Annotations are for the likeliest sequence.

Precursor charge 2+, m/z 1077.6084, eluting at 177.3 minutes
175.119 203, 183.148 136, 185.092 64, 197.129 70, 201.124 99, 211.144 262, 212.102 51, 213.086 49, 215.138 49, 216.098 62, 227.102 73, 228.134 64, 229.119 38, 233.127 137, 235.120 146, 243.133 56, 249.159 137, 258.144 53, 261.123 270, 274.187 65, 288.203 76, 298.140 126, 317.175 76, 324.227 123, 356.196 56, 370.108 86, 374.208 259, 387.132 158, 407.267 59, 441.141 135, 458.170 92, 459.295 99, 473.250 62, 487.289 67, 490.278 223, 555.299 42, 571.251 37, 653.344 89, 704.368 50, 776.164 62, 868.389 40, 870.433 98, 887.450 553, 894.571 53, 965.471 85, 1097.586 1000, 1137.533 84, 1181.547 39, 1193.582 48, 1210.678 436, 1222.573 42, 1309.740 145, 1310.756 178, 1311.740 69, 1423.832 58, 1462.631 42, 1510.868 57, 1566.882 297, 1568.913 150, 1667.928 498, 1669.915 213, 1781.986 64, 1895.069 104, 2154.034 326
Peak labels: {"175.119": "y1", "490.278": "y4", "653.344": "y5", "887.450": "y7", "1097.586": "y9", "1210.678": "y10", "1309.740": "y11", "1566.882": "y14", "1667.928": "y15", "261.123": "b2", "374.208": "b3", "487.289": "b4", "473.250": "y4-NH3", "870.433": "y7-NH3", "356.196": "b3-H2O", "233.127": "a2", "459.295": "a4", "183.148": "int. PL-CO", "197.129": "int. IT-H2O", "201.124": "int. SL", "211.144": "int. PL", "215.138": "int. IT", "235.120": "int. PH", "258.144": "int. GSL", "324.227": "int. PLI"}
Top hit: YPLITGSLVLPIPHYPAFR
Conf.: 99%
Other contenders: n/a
PTMs: none
Molecular formula: C106H160N24O24
Theoretical neutral mass: 2153.2037 Da
Error: -0.7 ppm
Share of listed intensity explained: 62%
Backbone bonds with an ion: 11 of 18
Observed mass: 2153.202 Da
Order taken from the database: Y1-P2, G6-L8, P11-I12, P13-H14, P16-F18

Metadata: The analysed material came from Schistosoma mansoni. Experimental condition: material: male head; time: adult, 45 days after mouse infection; sex: male. The digest was prepared with trypsin.